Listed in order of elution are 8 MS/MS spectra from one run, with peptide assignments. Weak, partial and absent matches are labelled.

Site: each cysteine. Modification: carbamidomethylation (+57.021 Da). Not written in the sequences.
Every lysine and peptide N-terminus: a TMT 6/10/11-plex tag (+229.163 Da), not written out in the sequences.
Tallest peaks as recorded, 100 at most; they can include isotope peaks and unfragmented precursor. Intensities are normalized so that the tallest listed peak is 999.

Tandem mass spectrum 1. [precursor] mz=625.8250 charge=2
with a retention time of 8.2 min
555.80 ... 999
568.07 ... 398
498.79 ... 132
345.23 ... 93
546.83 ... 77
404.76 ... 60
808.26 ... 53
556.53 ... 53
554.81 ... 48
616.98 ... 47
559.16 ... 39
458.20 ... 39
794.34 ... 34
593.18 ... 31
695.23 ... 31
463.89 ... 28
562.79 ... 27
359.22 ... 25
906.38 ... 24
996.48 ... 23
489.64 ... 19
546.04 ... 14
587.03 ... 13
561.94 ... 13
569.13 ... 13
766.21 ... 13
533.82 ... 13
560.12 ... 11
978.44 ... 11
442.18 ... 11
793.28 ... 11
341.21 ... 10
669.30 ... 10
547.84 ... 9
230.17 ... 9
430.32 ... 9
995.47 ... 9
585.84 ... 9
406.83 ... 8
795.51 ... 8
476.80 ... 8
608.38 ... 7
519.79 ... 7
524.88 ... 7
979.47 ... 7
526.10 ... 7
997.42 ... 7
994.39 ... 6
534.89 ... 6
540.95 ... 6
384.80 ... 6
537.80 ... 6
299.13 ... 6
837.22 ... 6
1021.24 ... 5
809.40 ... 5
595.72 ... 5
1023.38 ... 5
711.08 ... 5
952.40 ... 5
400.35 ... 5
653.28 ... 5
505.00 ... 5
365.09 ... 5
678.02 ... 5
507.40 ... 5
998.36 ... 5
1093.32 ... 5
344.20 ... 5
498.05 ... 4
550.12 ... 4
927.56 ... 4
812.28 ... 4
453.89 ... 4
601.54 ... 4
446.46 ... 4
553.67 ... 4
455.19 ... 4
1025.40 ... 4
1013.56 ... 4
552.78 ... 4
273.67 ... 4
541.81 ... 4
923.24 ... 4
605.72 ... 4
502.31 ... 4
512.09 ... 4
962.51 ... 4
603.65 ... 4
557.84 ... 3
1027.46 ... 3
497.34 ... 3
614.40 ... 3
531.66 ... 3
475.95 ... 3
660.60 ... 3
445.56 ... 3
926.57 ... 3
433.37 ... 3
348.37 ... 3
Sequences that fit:
1) DIPRT[Phospho]PSR	fairly confident, 90%
2) DIPRTPS[Phospho]R	doubtful, 5%
Too few site-determining ions to place the modification firmly.
Modified residues: phosphorylation on T5 | Precursor mass error: -2.3 ppm | Explained intensity: 13%
Annotation under the best match:
  345.23 b1+
  359.22 y3+
  404.76 y7-H3PO4++
  458.20 b2+
  616.98 p-H2O++
  695.23 y6-H3PO4+
  794.34 b5-H3PO4+
  795.51 b5-H3PO4+ 13C
  906.38 y7+

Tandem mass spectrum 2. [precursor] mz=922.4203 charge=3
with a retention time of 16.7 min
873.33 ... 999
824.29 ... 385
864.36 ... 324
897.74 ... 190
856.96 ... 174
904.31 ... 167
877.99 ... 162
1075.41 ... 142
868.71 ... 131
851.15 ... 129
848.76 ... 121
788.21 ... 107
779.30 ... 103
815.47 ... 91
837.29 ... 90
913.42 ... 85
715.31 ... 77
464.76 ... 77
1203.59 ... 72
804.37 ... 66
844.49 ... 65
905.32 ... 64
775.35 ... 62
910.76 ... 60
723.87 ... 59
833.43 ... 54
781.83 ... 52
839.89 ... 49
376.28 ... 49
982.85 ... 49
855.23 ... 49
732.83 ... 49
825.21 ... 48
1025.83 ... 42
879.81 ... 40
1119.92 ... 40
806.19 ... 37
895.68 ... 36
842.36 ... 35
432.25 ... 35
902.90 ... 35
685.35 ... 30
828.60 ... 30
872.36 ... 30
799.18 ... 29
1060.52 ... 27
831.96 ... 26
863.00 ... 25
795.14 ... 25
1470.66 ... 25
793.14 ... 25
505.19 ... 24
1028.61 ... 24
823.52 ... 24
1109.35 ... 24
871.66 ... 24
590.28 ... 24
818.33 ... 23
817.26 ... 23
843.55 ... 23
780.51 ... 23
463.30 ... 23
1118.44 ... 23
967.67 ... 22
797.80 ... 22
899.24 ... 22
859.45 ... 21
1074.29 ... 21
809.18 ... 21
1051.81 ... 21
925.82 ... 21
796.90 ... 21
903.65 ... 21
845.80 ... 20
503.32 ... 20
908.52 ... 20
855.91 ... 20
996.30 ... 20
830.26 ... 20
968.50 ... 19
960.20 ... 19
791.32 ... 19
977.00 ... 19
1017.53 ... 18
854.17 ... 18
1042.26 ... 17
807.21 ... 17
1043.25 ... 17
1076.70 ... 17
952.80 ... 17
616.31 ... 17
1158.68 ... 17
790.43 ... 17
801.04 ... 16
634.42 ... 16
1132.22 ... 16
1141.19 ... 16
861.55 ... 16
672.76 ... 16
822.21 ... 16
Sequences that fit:
1) SDAPDSTGDQPGLHQDNS[Phospho]SNGK	fairly confident, 85%
2) SDAPDSTGDQPGLHQDNSS[Phospho]NGK	doubtful, 15%
Too few site-determining ions to place the modification firmly.
Modified residues: phosphorylation on S18 | Precursor mass error: +1.7 ppm | Explained intensity: 14% | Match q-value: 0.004
Annotation under the best match:
  376.28 y1+
  432.25 b2+
  503.32 b3+
  715.31 b5+
  781.83 y12++
  796.90 y13-H3PO4++
  804.37 b14++
  837.29 y13-H2O++ or y13-NH3++
  868.71 b15++
  1060.52 y8-H3PO4+
  1075.41 b9+
  1203.59 b10+
  1470.66 b13+

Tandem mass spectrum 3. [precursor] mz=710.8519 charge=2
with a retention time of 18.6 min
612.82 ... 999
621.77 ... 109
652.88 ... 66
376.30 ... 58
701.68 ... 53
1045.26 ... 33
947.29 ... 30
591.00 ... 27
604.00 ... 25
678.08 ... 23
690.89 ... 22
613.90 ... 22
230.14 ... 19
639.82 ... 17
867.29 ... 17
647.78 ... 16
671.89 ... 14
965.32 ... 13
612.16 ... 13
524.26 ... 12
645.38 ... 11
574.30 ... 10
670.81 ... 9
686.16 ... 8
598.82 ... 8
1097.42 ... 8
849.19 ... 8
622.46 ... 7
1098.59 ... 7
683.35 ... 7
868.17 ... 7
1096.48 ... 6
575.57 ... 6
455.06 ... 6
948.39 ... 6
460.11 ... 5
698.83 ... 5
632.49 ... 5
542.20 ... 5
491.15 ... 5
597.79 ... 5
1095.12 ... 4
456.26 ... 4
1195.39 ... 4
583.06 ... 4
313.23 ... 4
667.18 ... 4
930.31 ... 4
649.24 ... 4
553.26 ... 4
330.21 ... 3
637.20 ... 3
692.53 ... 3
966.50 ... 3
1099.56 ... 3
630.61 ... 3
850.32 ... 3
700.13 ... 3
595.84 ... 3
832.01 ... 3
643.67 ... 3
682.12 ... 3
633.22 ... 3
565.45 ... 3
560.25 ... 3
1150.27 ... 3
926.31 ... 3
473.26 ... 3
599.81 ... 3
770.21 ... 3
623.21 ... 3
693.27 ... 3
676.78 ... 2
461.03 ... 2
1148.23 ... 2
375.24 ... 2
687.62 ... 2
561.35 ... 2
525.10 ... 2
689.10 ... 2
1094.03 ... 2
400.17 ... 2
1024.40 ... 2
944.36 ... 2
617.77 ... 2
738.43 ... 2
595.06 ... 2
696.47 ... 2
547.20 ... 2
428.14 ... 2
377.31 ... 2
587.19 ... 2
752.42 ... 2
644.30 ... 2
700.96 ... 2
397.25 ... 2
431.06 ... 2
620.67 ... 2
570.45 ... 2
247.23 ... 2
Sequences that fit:
1) S[Phospho]RS[Phospho]PLDK	fairly confident, 90%
Modified residues: phosphorylation on S1 and phosphorylation on S3 | Precursor mass error: -2.6 ppm | Explained intensity: 7% | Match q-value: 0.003
Annotation:
  376.30 y1+
  377.31 y1+ 13C
  947.29 b6-H3PO4+
  948.39 b6-H3PO4+ 13C
  1045.26 b6+

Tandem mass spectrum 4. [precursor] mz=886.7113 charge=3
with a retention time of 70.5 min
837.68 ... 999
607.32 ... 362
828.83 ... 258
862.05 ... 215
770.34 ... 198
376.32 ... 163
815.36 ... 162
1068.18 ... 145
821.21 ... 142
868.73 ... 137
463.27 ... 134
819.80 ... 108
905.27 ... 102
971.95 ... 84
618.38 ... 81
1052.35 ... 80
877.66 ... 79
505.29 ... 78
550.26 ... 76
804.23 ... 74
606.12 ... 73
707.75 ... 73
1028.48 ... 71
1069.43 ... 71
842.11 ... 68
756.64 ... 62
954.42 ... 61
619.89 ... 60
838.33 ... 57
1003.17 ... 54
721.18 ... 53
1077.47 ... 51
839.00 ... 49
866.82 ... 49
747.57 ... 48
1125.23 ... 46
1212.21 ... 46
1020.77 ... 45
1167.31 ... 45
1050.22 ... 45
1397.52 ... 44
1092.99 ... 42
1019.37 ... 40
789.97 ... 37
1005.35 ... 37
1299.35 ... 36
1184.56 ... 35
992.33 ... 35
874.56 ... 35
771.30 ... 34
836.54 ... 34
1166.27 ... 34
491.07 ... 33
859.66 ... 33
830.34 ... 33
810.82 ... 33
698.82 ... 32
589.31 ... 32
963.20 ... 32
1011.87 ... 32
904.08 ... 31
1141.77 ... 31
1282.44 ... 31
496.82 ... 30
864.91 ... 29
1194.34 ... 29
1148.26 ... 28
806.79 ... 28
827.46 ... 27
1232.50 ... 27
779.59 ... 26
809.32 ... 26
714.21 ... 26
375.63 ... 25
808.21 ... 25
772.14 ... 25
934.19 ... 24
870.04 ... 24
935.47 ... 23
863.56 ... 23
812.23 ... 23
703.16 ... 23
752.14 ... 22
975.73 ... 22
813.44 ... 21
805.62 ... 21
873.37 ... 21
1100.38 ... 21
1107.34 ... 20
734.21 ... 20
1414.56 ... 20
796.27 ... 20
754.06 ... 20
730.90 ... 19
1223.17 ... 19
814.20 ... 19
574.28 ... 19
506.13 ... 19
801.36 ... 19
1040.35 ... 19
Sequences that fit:
1) DSGNWDTS[Phospho]GS[Phospho]ELSEGELEK	tentative, 45%
2) DSGNWDTS[Phospho]GSELS[Phospho]EGELEK	doubtful, 30%
3) DSGNWDTSGS[Phospho]ELS[Phospho]EGELEK	doubtful, 10%
4) DSGNWDT[Phospho]S[Phospho]GSELSEGELEK	doubtful, 5%
Too few site-determining ions to place the modification firmly.
Annotation under the best match:
  376.32 y1+
  505.29 y2+
  506.13 y2+ 13C
  618.38 y3+
  747.57 y4+
  819.80 b12++
  828.83 y13-H3PO4++
  868.73 y13-H2O++
  971.95 b16-H3PO4++
  1005.35 b7+

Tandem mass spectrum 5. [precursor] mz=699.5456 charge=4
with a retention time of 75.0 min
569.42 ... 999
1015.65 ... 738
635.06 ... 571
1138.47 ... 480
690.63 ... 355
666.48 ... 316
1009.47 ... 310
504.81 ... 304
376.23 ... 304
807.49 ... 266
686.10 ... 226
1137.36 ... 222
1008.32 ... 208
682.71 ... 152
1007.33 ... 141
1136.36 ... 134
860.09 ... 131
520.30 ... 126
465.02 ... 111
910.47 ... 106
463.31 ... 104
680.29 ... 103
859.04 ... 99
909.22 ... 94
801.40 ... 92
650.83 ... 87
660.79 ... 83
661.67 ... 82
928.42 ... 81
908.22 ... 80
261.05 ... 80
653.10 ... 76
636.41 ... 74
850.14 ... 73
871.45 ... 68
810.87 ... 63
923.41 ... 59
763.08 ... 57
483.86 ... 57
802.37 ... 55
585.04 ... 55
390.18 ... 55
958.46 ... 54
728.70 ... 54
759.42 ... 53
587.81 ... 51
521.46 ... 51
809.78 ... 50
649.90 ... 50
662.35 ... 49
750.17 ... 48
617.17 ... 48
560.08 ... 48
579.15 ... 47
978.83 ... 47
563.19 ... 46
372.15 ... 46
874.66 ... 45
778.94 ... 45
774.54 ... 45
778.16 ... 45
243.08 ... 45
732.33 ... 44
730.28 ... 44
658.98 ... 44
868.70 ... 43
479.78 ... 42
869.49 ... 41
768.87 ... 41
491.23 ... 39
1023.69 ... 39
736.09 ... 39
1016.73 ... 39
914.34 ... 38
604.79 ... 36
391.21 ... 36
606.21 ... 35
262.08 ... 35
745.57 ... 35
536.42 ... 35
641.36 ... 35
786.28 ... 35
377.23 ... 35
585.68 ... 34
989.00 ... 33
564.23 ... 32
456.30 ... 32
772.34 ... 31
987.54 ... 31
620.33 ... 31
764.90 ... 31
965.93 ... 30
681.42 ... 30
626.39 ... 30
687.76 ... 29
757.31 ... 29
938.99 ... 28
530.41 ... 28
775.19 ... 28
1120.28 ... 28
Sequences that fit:
1) ILEGDNGMDS[Phospho]DMEEEADDGSK	confident, 99%
Modified residues: phosphorylation on S10 | Precursor mass error: -2.5 ppm | Explained intensity: 23% | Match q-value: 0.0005
Annotation:
  376.23 y1+
  377.23 y1+ 13C
  456.30 b2+
  463.31 y2+
  465.02 b7++
  520.30 y3+
  521.46 y3+ 13C
  635.06 y4+
  680.29 b11-H3PO4++
  757.31 b5+
  859.04 b13++
  871.45 b6+
  910.47 b7-H2O+
  928.42 b7+
  1138.47 b18++

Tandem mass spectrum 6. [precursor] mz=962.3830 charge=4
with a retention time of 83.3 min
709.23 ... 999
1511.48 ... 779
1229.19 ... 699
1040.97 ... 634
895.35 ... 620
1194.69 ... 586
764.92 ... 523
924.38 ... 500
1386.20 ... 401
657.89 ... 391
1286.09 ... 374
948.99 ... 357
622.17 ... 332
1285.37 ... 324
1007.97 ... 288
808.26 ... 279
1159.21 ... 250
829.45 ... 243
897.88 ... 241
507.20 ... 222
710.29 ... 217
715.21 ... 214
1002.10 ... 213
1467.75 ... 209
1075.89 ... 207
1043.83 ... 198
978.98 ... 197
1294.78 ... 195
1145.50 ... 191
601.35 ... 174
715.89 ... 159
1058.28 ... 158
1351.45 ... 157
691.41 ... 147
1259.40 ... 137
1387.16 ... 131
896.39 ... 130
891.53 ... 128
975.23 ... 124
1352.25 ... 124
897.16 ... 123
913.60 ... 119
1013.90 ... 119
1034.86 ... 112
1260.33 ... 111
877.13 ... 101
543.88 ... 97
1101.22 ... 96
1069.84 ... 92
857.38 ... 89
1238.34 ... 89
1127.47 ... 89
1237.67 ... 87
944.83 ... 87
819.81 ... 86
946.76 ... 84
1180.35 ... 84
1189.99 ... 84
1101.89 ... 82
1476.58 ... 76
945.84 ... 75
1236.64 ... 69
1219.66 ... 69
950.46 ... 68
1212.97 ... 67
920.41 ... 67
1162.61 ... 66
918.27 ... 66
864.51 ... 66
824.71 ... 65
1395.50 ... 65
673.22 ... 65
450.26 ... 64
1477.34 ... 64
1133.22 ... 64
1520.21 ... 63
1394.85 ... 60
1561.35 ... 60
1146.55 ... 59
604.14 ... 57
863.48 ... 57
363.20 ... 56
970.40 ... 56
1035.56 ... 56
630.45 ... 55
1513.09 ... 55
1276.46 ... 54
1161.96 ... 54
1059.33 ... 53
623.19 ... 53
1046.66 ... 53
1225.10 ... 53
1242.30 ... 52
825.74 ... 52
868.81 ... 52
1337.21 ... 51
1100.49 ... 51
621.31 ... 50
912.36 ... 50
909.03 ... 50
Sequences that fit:
1) RSSS[Phospho]EDDDLDVES[Phospho]DFDDASINSYSVSDGSTSR	doubtful, 30%
2) RSS[Phospho]SEDDDLDVES[Phospho]DFDDASINSYSVSDGSTSR	doubtful, 30%
3) RS[Phospho]SSEDDDLDVES[Phospho]DFDDASINSYSVSDGSTSR	doubtful, 25%
Too few site-determining ions to place the modification firmly.
Annotation under the best match:
  363.20 y3+
  450.26 y4+
  507.20 y5+
  543.88 b7++
  601.35 b8++
  604.14 y6-H2O+
  622.17 y6+
  623.19 y6+ 13C
  657.89 b9++
  709.23 y7+
  710.29 y7+ 13C
  715.21 b10++
  715.89 b11-H3PO4++
  764.92 b11++
  808.26 y8+
  829.45 b12++
  895.35 y9+
  896.39 y9+ 13C
  970.40 b14++
  1043.83 b15++
  1058.28 y10+ or a7+
  1101.22 b16++
  1127.47 y11-H2O+
  1145.50 y11+ or b18-H3PO4++
  1194.69 b18++
  1238.34 b19++
  1259.40 y12+
  1260.33 y12+ 13C
  1285.37 b20-H2O++
  1294.78 b20++
  1351.45 b21++
  1386.20 b22-H2O++
  1476.58 b23++
  1520.21 b24++

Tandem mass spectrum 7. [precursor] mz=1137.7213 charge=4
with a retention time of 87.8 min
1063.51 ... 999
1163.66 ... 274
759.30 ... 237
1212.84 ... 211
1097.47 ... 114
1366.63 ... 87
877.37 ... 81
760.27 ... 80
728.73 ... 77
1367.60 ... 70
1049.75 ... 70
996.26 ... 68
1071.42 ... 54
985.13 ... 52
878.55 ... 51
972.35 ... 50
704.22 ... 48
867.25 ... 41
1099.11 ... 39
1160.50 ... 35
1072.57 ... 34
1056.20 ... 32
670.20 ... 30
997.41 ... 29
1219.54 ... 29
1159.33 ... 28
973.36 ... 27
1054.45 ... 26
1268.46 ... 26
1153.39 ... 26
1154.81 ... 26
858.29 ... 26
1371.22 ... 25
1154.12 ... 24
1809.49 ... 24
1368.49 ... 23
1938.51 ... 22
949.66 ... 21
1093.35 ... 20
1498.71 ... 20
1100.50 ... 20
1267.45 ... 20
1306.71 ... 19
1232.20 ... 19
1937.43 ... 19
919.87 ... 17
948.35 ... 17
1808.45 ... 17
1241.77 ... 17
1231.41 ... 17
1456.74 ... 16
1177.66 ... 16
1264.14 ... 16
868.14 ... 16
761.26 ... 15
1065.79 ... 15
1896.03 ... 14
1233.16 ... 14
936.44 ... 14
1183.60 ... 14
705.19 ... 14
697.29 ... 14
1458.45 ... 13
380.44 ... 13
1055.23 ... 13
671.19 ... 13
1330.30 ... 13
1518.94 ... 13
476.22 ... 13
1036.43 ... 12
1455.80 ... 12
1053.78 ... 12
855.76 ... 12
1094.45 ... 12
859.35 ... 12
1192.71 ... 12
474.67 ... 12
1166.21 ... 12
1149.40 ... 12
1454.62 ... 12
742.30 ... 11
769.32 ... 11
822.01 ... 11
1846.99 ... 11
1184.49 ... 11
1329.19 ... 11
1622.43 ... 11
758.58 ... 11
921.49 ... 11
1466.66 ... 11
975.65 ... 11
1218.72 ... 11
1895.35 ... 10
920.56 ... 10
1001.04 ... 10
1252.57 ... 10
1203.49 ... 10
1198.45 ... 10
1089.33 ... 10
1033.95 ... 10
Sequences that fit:
1) DETEYEYS[Phospho]GS[Phospho]EEEEEEVPEQEGEPSSIVNVPGESTLR	fairly confident, 85%
2) DETEYEY[Phospho]SGS[Phospho]EEEEEEVPEQEGEPSSIVNVPGESTLR	doubtful, 5%
Too few site-determining ions to place the modification firmly.
Modified residues: phosphorylation on S8 and phosphorylation on S10 | Precursor mass error: -2.5 ppm | Explained intensity: 55% | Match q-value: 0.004
Annotation under the best match:
  704.22 b4+
  705.19 b4+ 13C
  759.30 y7+
  760.27 y7+ 13C
  858.29 y8+
  859.35 y8+ 13C
  867.25 b5+
  868.14 b5+ 13C
  972.35 y9+
  973.36 y9+ 13C
  996.26 b6+
  997.41 b6+ 13C
  1063.51 y20++
  1071.42 y10+
  1072.57 y10+ 13C
  1159.33 b7+
  1163.66 b17-H3PO4++
  1212.84 b17++

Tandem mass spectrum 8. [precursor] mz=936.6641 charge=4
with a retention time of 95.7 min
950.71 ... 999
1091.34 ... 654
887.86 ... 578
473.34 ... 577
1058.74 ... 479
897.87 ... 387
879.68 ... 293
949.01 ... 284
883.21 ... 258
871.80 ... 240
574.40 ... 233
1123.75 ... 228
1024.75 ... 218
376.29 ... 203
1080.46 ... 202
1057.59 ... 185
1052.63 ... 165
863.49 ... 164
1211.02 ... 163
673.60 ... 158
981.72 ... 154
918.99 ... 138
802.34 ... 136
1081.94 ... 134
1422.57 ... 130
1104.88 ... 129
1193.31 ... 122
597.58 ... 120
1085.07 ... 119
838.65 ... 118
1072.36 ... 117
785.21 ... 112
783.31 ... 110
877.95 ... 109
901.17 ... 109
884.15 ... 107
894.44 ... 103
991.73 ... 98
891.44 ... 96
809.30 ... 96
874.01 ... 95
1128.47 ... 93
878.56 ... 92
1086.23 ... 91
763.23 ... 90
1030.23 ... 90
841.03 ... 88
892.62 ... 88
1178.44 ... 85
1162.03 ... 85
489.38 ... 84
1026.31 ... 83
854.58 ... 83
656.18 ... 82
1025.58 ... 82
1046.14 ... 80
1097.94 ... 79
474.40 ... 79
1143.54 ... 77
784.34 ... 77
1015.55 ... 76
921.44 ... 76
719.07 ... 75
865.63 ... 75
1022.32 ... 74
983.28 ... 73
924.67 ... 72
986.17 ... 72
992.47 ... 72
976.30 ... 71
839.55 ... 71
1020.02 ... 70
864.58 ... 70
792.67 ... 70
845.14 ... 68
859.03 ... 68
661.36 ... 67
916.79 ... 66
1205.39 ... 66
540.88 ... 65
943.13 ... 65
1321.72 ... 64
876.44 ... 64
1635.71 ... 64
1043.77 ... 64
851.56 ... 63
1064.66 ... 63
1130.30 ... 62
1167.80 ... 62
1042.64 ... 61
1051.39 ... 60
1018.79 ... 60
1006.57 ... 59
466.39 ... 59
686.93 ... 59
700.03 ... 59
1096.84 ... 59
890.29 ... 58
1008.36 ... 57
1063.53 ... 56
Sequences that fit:
1) ETSETTAMLQDEDIS[Phospho]S[Phospho]DGDEDAIVEVTPK	fairly confident, 95%
Modified residues: phosphorylation on S15 and phosphorylation on S16 | Precursor mass error: -2.1 ppm | Explained intensity: 17% | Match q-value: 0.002
Annotation:
  376.29 y1+
  473.34 y2+
  474.40 y2+ 13C
  574.40 y3+
  673.60 y4+
  802.34 y5+
  878.56 b6+
  897.87 b14++
  1015.55 b16-H3PO4++
  1064.66 b16++
  1080.46 b8+
  1321.72 b10+
  1635.71 b28-H3PO4++

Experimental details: Organism of origin: Homo sapiens. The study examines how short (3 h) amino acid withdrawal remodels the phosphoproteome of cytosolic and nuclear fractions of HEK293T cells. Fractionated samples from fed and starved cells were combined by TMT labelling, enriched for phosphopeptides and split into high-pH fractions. Sample details: strain: HEK293T; material: cells; extract: phosphopeptide enrichment (Fe-NTA); fraction: 2. The digestion used trypsin. How were the spectra acquired? On Orbitrap Fusion Lumos, using CID. MS2 resolution: low (0.5 m/z tolerance).